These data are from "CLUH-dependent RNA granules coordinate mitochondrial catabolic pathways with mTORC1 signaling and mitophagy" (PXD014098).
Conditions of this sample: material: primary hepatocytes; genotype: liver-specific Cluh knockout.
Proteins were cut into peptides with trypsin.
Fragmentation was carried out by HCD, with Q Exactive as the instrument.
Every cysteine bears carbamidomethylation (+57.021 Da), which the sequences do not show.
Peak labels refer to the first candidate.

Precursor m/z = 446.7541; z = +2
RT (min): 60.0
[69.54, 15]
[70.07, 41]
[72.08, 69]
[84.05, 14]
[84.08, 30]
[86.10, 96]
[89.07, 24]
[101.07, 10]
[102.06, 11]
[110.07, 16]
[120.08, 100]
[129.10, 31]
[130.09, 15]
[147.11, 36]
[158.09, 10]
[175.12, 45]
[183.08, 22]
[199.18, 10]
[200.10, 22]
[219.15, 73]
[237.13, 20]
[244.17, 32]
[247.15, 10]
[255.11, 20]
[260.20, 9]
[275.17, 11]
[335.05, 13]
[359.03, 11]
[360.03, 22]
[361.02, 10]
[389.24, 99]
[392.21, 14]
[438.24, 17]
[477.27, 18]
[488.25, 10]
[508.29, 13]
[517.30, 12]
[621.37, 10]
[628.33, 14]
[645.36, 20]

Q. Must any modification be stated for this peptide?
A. Negative.

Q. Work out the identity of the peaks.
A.
- 72.08: imm V
- 86.10: imm L/I
- 120.08: imm F
- 158.09: y1-NH3
- 175.12: y1
- 219.15: internal FV-CO
- 247.15: internal FV
- 255.11: b2-NH3
- 389.24: y6^2
- 438.24: prec-NH3^2
- 508.29: y4
- 621.37: y5

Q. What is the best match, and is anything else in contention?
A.
  DRLSFVR [95%]

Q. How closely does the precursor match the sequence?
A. Error in ppm: +1.1 (calculated m/z 446.7536).